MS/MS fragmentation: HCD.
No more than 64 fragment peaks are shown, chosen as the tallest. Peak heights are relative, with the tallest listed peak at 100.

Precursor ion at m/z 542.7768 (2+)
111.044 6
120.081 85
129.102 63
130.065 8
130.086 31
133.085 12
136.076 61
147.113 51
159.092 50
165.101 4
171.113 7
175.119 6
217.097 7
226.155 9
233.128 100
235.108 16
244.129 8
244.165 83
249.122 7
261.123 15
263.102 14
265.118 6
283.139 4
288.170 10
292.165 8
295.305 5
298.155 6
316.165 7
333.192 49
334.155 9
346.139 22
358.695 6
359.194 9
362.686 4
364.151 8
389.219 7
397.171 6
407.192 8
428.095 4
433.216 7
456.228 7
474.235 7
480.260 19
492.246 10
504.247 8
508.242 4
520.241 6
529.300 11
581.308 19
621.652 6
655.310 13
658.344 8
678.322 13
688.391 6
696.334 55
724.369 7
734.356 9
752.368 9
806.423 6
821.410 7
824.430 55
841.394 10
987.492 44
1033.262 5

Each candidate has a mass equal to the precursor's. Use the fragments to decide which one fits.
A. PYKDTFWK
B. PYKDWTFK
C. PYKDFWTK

(A)

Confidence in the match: 99%
Assigned peaks: 147.113 y1; 333.192 y2; 480.260 y3; 581.308 y4; 696.334 y5; 824.430 y6; 987.492 y7; 261.123 b2; 389.219 b3; 504.247 b4; 752.368 b6; 129.102 y1-H2O; 130.086 y1-NH3; 316.165 y2-NH3; 678.322 y5-H2O; 806.423 y6-H2O; 734.356 b6-H2O; 233.128 a2; 724.369 a6; 244.129 int. KD; 249.122 int. TF; 292.165 int. YK; 334.155 int. FW; 346.139 int. DTF-H2O; 364.151 int. DTF; 407.192 int. YKD; 492.246 int. KDTF; 508.242 int. YKDT; 120.081 immonium F; 136.076 immonium Y; 159.092 immonium W